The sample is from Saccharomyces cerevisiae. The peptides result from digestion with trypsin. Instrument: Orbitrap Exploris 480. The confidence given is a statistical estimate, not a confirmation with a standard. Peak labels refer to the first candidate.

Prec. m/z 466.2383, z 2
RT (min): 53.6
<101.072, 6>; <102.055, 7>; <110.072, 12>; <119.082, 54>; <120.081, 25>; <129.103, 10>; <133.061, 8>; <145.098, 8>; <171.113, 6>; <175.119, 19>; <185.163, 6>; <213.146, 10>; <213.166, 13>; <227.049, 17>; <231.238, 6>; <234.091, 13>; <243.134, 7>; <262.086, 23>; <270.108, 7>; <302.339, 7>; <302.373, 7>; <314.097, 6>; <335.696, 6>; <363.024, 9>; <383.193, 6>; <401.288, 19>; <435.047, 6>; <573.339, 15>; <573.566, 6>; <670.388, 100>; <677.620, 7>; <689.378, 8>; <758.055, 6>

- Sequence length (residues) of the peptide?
  It contains 8 residues.

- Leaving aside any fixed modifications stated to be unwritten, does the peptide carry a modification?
  Yes, as follows: carbamidomethylation on C2.

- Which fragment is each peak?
  670.388 [y6], 262.086 [b2], 175.119 [y1], 401.288 [y3], 573.339 [y5], 234.091 [a2], 270.108 [internal PGD], 383.193 [internal PGDI], 335.696 [y6++]

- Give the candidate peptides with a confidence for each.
  TC(cam)PGDILR - 98%

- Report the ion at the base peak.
  The ion observed at m/z 670.388 is y6. It represents the last 6 residues (PGDILR), charge 1+.

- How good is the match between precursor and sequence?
  We calculate m/z 466.2369, so the error is +2.9 ppm.

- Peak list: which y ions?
  y1, y3, y5 and y6.